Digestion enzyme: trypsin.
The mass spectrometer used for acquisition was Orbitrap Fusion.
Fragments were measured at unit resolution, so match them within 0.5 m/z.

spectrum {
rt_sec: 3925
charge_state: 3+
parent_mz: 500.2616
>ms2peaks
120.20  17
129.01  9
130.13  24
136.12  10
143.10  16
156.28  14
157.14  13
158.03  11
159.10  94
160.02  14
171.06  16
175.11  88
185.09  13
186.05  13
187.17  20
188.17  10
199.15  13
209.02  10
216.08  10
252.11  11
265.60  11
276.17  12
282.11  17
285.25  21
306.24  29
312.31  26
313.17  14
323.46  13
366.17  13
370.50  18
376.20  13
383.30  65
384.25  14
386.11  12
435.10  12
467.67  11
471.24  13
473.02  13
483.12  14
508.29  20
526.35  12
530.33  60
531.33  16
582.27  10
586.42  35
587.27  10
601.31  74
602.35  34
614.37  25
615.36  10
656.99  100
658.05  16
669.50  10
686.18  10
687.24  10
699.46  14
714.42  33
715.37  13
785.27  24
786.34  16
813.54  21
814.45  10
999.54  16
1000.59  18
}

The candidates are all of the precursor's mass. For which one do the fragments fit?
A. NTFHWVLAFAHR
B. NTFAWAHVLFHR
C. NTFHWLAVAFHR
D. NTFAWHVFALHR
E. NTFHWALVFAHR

Candidate A.

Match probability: 0.99
Peaks accounted for:
* 120.20 = immonium F
* 159.10 = immonium W
* 175.11 = y_1
* 216.08 = b_2
* 312.31 = y_2
* 366.17 = y_3-NH3
* 383.30 = y_3
* 384.25 = y_3 13C
* 530.33 = y_4
* 531.33 = y_4 13C
* 601.31 = y_5
* 602.35 = y_5 13C
* 714.42 = y_6
* 715.37 = y_6 13C
* 813.54 = y_7
* 814.45 = y_7 13C
* 999.54 = y_8